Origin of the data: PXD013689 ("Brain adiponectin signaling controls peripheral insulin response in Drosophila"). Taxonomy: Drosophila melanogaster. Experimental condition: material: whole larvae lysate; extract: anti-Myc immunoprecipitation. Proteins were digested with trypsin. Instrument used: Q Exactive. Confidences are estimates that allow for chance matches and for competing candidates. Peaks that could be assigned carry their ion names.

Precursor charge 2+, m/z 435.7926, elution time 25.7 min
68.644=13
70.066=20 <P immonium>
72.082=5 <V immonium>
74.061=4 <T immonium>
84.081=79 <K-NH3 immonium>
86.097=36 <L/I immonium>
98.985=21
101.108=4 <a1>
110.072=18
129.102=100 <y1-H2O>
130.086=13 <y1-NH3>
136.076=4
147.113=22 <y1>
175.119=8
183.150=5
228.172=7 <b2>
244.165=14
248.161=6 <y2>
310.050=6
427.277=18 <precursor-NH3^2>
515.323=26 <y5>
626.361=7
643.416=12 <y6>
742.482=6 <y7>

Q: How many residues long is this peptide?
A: 8 residues.

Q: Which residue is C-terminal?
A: Lysine, K.

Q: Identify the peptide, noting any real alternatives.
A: KVKPGITK
Chance of being right: 99%

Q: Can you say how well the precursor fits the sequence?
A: The deviation from the calculated m/z of 435.7922 is +0.9 ppm.

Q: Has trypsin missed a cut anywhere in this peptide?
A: Count: 1. Location: after K1.